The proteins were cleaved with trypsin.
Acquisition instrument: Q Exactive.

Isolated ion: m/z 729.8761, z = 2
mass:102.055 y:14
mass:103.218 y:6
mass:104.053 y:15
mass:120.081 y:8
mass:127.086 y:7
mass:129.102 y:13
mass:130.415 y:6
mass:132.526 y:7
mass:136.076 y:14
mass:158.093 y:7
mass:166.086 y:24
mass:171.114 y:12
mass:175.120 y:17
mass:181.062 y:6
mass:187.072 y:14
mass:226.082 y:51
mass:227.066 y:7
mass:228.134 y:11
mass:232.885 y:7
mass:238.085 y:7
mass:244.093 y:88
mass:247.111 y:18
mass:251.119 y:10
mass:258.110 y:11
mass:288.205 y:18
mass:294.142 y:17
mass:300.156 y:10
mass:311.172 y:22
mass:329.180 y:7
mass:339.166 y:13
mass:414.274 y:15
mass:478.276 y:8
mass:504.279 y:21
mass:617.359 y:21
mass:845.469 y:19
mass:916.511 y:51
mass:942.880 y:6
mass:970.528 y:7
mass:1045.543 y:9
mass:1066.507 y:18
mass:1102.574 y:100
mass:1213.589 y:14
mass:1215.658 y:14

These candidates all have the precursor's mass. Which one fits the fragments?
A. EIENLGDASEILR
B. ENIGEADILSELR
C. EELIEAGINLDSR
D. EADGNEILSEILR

ENIGEADILSELR, listed as B. Matches (b and y ions) = 3 for A, 10 for B, 1 for C and 3 for D.

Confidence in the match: very strong, 99%
Peak annotations: 1102.574 y10+; 244.093 b2+; 226.082 b2-H2O+; 916.511 y8+; 617.359 y5+; 504.279 y4+; 845.469 y7+; 288.205 y2+; 175.120 y1+; 187.072 internal-GE; 102.055 a1+; 1215.658 y11+; 339.166 b3-H2O+; 171.114 internal-IG; 258.110 internal-GEA; 228.134 internal-NI; 300.156 internal-IGE; 1045.543 y9+; 158.093 y1-NH3+; 227.066 b2-NH3+; 329.180 a3+